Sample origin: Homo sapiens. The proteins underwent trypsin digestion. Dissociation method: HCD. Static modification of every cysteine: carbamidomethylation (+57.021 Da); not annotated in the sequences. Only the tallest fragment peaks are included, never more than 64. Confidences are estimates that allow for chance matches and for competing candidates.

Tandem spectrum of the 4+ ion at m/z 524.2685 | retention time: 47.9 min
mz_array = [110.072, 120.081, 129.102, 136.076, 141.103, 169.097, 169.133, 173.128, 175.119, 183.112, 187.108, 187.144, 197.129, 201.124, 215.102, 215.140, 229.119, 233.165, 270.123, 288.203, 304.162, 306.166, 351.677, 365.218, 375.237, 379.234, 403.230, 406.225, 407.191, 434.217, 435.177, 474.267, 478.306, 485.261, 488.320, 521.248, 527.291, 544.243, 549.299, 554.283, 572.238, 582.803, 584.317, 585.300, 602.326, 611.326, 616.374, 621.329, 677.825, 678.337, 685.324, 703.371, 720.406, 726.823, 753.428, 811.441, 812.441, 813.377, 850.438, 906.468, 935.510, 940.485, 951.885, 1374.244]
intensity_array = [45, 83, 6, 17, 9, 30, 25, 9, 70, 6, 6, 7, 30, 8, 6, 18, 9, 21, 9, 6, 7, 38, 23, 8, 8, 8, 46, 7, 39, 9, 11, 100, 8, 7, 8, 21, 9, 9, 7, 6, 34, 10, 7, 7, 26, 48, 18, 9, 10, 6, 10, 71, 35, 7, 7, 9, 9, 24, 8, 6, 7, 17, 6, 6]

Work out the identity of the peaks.
474.27 = y4; 175.12 = y1; 611.33 = y5; 403.23 = y3; 110.07 = imm H; 407.19 = b6^2; 306.17 = y5^2; 572.24 = b4; 813.38 = b6; 521.25 = b8^2; 940.49 = y8; 435.18 = b3; 582.80 = y10-H2O^2; 685.32 = b5; 270.12 = a2; 229.12 = internal-VE; 812.44 = y7 iso1; 527.29 = y9^2; 811.44 = y7; 173.13 = internal-SL-CO; 544.24 = a4; 201.12 = internal-SL; 304.16 = y2; 406.23 = y7^2; 183.11 = internal-SL-H2O

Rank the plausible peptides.
(pyro)-QWHHLQVEIESLHAVER
Assignment confidence: 0.99

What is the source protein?
Keratin-like protein KRT222 (KRT222, Q8N1A0), residues 61 to 77.